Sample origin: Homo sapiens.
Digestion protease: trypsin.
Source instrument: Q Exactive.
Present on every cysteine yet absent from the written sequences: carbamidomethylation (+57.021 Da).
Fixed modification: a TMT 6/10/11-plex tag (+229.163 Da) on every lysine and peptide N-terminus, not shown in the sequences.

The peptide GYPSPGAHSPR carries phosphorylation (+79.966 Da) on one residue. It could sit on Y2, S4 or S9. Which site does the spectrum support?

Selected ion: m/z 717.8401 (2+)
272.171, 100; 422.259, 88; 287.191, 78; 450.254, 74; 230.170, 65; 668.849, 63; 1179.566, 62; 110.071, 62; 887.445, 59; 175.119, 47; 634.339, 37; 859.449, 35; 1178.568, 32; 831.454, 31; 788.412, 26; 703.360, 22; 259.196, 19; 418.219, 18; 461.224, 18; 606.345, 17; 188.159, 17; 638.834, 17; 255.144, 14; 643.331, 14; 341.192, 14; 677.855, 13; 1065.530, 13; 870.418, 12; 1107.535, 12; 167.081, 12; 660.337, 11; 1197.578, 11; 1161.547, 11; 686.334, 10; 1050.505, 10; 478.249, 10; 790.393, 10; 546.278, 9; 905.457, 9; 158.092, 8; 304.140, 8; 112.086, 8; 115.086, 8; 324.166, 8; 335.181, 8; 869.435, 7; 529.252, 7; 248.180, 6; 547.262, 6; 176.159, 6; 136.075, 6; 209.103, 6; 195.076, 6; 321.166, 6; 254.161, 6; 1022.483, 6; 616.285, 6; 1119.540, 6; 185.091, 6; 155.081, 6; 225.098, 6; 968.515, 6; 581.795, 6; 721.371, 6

It sits on S9: GYPSPGAHS[Phospho]PR. Checked against b4 at 634.339, b6 at 788.412 and b7 at 859.449: S9 fits, no fit for S4. Compatible with b2 at 450.254, b4 at 634.339 and b7 at 859.449: S9. Not compatible: Y2.

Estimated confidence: firm
Explained peaks: 110.071: imm(H) | 112.086: imm(R-NH3) | 136.075: imm(Y) | 155.081: internal PG | 158.092: y1-NH3 | 167.081: internal PS-H2O | 175.119: y1 | 185.091: internal PS | 209.103: internal AH | 230.170: cleaved tag | 254.161: y2-H2O | 255.144: y2-NH3 | 259.196: a1 | 272.171: y2 | 287.191: b1 | 341.192: y3-H3PO4 | 422.259: a2 | 450.254: b2 | 478.249: y4-H3PO4 | 547.262: internal PSPGAH | 581.795: b10-H3PO4(2+) | 606.345: a4 | 634.339: b4 | 668.849: parent-H3PO4(2+) | 703.360: y7-H3PO4 | 788.412: b6 | 790.393: y8-H3PO4 | 831.454: a7 | 859.449: b7 | 887.445: y9-H3PO4 | 1050.505: y10-H3PO4 | 1065.530: b9-H3PO4